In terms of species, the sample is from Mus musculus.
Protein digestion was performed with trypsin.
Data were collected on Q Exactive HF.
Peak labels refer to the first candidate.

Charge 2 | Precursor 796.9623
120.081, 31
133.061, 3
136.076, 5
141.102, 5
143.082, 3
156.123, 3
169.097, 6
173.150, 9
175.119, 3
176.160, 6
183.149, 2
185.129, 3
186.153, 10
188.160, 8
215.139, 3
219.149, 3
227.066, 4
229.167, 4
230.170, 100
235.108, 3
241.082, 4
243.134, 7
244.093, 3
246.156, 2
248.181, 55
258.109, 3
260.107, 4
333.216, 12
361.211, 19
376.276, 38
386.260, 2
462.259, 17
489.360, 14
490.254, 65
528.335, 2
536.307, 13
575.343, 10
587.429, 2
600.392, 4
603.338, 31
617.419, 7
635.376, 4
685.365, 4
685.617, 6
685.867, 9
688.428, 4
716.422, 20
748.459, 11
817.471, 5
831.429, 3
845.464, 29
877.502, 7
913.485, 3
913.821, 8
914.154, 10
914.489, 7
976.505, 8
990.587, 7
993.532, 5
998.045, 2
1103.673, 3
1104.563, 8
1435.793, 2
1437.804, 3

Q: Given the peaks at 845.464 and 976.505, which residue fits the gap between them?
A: The peaks are 131.041 apart, matching methionine (M) with residue mass 131.040.

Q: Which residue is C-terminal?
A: The residue is lysine (K).

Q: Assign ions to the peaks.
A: y(1) = 376.276, y(2) = 489.360, y(3) = 617.419, y(4) = 748.459, y(5) = 877.502, y(6) = 990.587, y(7) = 1103.673, b(1) = 361.211, b(2) = 490.254, b(3) = 603.338, b(4) = 716.422, b(5) = 845.464, b(6) = 976.505, b(7) = 1104.563, y(3)-17 = 600.392, a(1) = 333.216, a(2) = 462.259, a(3) = 575.343, a(4) = 688.428, a(5) = 817.471, internal EI-28 = 215.139, internal EI = 243.134, internal MQ = 260.107, tag ion = 230.170

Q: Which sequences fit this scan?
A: (tmt)-MEILEMQLK(tmt), 99%